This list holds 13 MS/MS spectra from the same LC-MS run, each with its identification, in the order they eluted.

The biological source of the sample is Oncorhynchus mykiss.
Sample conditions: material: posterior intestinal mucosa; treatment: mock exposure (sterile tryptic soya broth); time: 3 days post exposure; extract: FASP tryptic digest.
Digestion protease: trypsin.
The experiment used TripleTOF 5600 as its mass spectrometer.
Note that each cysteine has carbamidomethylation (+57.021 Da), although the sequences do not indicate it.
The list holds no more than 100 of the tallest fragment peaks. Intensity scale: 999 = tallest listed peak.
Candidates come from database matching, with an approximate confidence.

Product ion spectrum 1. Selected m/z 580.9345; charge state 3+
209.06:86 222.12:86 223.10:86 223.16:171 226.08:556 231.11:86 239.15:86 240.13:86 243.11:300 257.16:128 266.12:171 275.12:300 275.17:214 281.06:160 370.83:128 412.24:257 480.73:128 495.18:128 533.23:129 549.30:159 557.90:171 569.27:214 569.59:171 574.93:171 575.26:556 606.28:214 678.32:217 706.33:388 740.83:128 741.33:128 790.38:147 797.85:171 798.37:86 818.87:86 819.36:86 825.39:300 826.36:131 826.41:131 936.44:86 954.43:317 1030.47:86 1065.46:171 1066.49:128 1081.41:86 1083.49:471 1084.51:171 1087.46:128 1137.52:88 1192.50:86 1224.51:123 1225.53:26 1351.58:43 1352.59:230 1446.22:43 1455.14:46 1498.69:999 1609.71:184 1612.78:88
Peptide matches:
#1 NQSAEKEEFEHHQK (confidence 99%)
Share of listed intensity explained: 58%
Fragment annotation:
ion	m/z
b2-NH3	226.08
y2-H2O	257.16
internal HQ	266.12
internal HH	275.12
y2	275.17
y3	412.24
y8-H2O(2+)	533.23
precursor-H2O(3+)	574.93
precursor-NH3(3+)	575.26
y5	678.32
y11(2+)	706.33
y12-H2O(2+)	740.83
y12-NH3(2+)	741.33
b13(2+)	797.85
y6	825.39
y7-H2O	936.44
y7	954.43
y8-H2O	1065.46
y8	1083.49
b10	1192.50
y12	1498.69
y13-NH3	1609.71

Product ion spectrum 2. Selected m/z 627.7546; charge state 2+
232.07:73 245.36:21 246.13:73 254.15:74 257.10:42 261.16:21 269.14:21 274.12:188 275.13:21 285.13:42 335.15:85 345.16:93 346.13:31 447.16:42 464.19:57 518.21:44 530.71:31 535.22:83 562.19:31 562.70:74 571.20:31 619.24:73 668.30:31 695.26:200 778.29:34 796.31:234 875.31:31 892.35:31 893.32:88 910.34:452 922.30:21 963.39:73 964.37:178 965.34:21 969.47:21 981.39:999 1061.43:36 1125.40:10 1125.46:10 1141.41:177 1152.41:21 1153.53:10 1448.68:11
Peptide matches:
#1 LCANTCAECR (confidence 99%)
Share of listed intensity explained: 84%
Fragment annotation:
ion	m/z
internal CA	232.07
a2	246.13
b2	274.12
y2	335.15
b3	345.16
y3-NH3	447.16
y3	464.19
y4-NH3	518.21
y9-NH3(2+)	562.70
y9(2+)	571.20
precursor-NH3(2+)	619.24
y5	695.26
y6-H2O	778.29
y6	796.31
y7-H2O	892.35
y7-NH3	893.32
y7	910.34
y8-H2O	963.39
y8-NH3	964.37
y8	981.39
y9	1141.41

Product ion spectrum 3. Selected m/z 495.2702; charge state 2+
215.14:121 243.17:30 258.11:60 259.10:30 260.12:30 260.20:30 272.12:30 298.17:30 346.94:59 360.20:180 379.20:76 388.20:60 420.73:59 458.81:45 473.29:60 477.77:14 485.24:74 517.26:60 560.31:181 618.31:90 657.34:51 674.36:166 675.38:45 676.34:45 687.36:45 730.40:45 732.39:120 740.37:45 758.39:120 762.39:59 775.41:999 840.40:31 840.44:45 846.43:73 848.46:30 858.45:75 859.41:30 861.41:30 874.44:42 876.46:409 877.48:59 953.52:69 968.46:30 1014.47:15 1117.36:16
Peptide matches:
#1 ITTNSLGQR (confidence 99%)
Share of listed intensity explained: 65%; Protein: Uncharacterized protein (GSONMT00055631001, A0A060YCI6); Protein's organism: Oncorhynchus mykiss
Fragment annotation:
ion	m/z
b2	215.14
b3-H2O	298.17
y3	360.20
y7-H2O(2+)	379.20
y7(2+)	388.20
b5	517.26
y5	560.31
y6-NH3	657.34
y6	674.36
b7	687.36
y7-NH3	758.39
y7	775.41
y8-H2O	858.45
y8-NH3	859.41
y8	876.46

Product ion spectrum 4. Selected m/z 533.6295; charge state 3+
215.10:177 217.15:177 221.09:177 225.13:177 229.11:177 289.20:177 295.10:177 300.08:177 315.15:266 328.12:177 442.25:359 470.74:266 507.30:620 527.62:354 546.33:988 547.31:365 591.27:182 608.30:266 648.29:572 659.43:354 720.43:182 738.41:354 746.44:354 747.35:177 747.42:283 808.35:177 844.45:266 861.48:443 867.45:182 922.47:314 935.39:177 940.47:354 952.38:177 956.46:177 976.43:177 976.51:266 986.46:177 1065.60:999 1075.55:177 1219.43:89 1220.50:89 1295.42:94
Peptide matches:
#1 QAKPVVDDSLTLQGK (confidence 90%)
Share of listed intensity explained: 40%
Fragment annotation:
ion	m/z
b9(2+)	470.74
b5-NH3	507.30
precursor-H2O(3+)	527.62
y5	546.33
b7	738.41
y7	746.44
y8-NH3	844.45
y8	861.48
b9-H2O	922.47
b9	940.47
y9	976.51
y10	1075.55

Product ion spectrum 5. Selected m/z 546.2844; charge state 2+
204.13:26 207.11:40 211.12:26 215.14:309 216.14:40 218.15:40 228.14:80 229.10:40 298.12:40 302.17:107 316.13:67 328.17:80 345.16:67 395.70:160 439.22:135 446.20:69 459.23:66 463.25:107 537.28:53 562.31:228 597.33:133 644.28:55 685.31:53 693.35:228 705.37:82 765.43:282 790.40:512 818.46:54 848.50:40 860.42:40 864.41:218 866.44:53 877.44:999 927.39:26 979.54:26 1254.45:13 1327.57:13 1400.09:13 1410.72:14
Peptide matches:
#1 TISPMVMNAK (confidence 99%)
Share of listed intensity explained: 64%
Fragment annotation:
ion	m/z
b2	215.14
y2	218.15
b3	302.17
internal PMV	328.17
internal VMN	345.16
y7(2+)	395.70
y8(2+)	439.22
y4-NH3	446.20
precursor-H2O(2+)	537.28
y5	562.31
y6	693.35
y7	790.40
y8	877.44

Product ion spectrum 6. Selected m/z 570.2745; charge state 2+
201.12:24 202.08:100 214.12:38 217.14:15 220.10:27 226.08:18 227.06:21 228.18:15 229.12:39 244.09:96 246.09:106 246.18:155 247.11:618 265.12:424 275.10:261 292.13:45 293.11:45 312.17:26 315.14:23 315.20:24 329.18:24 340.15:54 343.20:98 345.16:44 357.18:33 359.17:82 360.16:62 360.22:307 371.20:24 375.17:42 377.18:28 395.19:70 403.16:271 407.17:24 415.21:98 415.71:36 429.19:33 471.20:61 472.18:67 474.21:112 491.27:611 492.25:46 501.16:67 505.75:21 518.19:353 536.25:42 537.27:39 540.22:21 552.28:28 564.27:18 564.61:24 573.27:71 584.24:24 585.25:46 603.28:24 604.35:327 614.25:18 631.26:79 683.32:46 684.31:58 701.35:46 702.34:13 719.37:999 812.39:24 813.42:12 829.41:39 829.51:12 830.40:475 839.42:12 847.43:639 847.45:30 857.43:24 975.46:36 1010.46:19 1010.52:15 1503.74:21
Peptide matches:
#1 EYQDLMNVK (confidence 99%)
Share of listed intensity explained: 68%
Fragment annotation:
ion	m/z
internal DL-CO	201.12
internal DL	229.12
internal QD	244.09
y2	246.18
a2	265.12
b2-H2O	275.10
b2	293.11
y3-NH3	343.20
internal MNV	345.16
internal QDL	357.18
internal LMN	359.17
y3	360.22
b3-H2O	403.16
y7-H2O(2+)	415.21
y7-NH3(2+)	415.71
y4	491.27
y8(2+)	505.75
b4-H2O	518.19
y5	604.35
y6-NH3	702.34
y6	719.37
y7-NH3	830.40
y7	847.43

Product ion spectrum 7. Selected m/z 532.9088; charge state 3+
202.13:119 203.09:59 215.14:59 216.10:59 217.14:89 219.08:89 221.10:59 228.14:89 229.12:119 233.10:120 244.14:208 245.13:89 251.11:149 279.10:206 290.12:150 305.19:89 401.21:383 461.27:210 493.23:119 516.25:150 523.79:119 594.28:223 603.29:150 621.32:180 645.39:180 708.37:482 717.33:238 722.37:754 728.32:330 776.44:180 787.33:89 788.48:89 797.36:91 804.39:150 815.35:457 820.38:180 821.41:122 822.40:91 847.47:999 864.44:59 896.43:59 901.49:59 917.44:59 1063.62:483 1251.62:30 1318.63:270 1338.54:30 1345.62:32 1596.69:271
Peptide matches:
#1 YDLDFKSPDDPER (confidence 99%)
Share of listed intensity explained: 25%
Fragment annotation:
ion	m/z
b2	279.10
y3	401.21
y4	516.25
y10-H2O(2+)	594.28
y12(2+)	717.33
y6	728.32
y7	815.35
y11	1318.63

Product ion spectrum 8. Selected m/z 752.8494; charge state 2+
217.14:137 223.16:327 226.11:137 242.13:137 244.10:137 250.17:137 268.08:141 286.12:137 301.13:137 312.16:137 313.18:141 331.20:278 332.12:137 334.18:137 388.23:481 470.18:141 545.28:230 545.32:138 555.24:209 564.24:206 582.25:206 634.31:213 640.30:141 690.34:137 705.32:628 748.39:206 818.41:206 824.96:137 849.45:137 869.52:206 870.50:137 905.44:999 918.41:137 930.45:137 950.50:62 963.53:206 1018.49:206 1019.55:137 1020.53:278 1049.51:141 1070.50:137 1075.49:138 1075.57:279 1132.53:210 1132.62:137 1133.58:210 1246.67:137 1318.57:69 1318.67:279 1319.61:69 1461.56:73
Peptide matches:
#1 DAGEGGLSLAMDGPSK (confidence 90%)
Share of listed intensity explained: 32%; Protein: Uncharacterized protein (GSONMT00063018001, A0A060YWV6); Protein's organism: Oncorhynchus mykiss
Fragment annotation:
ion	m/z
b3	244.10
y3	331.20
y4	388.23
b7-H2O	582.25
y7	705.32
y8	818.41
y9	905.44
y11	1075.57

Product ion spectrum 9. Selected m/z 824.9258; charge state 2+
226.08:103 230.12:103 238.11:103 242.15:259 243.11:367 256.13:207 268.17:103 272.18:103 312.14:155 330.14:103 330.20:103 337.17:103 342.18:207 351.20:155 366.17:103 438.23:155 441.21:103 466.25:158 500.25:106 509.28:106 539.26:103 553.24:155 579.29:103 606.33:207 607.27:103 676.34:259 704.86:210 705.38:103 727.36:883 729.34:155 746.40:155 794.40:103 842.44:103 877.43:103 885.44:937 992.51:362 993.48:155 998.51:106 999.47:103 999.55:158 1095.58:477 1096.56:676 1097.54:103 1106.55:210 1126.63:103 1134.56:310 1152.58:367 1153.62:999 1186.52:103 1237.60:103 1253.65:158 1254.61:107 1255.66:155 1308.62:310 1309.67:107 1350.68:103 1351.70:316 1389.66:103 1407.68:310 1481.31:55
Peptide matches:
#1 GALGPTGPIGTPGPM(+15.99)GPR (confidence 85%)
Share of listed intensity explained: 32%
Fragment annotation:
ion	m/z
b3	242.15
internal LGP	268.17
y7	727.36
y9	885.44
y10	998.51
y11	1095.58
y12-H2O	1134.56
y12	1152.58
y13	1253.65
y14	1350.68
y15	1407.68

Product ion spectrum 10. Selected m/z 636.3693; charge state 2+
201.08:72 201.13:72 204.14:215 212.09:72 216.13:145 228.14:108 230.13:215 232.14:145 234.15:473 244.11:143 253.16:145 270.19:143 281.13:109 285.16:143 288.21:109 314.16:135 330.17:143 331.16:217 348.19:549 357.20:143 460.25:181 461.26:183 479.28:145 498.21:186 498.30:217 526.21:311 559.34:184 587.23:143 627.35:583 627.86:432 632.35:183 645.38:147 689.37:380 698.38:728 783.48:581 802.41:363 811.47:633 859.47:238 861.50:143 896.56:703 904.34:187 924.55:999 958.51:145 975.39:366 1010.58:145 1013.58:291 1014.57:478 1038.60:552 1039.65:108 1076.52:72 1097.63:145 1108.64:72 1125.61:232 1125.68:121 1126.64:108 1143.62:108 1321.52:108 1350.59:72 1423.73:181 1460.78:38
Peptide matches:
#1 LRDLEALLNSK (confidence 99%)
Share of listed intensity explained: 47%
Fragment annotation:
ion	m/z
y2	234.15
b2-NH3	253.16
b2	270.19
y3-NH3	331.16
y3	348.19
y4	461.26
b4	498.30
b5	627.35
precursor-NH3(2+)	627.86
b6	698.38
b7	811.47
a8	896.56
b8	924.55
b9	1038.60
a10	1097.63
b10	1125.61

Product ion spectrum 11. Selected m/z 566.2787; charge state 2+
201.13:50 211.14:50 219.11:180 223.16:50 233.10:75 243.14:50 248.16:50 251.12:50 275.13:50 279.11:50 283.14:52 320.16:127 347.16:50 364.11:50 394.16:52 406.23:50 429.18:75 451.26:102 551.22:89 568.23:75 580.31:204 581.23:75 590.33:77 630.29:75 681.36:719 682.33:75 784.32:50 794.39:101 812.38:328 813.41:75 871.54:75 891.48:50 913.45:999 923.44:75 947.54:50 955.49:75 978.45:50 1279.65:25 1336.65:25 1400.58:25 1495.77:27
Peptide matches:
#1 AFTMTEYLR (confidence 99%)
Share of listed intensity explained: 59%; Protein: Profilin (GSONMT00062421001, A0A060XLB4); Protein's organism: Oncorhynchus mykiss
Fragment annotation:
ion	m/z
b2	219.11
b3	320.16
y3	451.26
y4	580.31
y5	681.36
y6-H2O	794.39
y6	812.38
y7	913.45

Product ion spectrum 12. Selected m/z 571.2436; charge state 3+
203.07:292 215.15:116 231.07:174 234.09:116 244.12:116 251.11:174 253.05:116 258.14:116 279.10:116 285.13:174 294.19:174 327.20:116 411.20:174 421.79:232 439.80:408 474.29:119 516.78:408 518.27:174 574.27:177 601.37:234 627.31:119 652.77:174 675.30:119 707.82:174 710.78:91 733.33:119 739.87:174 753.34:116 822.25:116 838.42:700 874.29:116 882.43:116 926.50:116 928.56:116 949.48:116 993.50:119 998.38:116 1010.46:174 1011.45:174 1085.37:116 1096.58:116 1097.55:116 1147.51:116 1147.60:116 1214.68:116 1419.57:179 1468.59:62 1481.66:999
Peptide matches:
#1 DDGNYHGDPNWFFK (confidence 90%)
Share of listed intensity explained: 37%; Protein: Transgelin (LOC110507556, A0A060WCS8); Protein's organism: Oncorhynchus mykiss
Fragment annotation:
ion	m/z
a2	203.07
b2	231.07
y2	294.19
y6-NH3(2+)	411.20
y9(2+)	574.27
y6	838.42
b8	874.29
y8	1010.46
b10	1085.37
y9	1147.51
y12	1481.66

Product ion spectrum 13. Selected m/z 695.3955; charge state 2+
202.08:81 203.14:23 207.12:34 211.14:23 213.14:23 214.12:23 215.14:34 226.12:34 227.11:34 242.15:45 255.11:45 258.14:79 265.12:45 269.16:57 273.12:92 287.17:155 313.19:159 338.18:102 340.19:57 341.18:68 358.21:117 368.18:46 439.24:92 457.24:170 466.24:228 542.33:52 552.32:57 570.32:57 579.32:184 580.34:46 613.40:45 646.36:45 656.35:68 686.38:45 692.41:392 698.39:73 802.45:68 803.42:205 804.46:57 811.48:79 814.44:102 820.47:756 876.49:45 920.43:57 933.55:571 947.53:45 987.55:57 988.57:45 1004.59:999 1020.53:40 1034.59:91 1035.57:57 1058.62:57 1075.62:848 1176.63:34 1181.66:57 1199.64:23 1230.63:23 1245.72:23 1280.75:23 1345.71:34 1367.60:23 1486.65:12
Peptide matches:
#1 GSGLAALQLIQYR (confidence 99%)
Share of listed intensity explained: 70%
Fragment annotation:
ion	m/z
b3	202.08
internal LQ	242.15
internal ALQ	313.19
y2	338.18
b6	457.24
y3	466.24
b7-H2O	552.32
b7	570.32
y4	579.32
precursor-H2O(2+)	686.38
y5	692.41
b8	698.39
b9	811.48
y6	820.47
y7	933.55
y8-NH3	987.55
y8	1004.59
b11-H2O	1034.59
b11-NH3	1035.57
y9-NH3	1058.62
y9	1075.62
y11	1245.72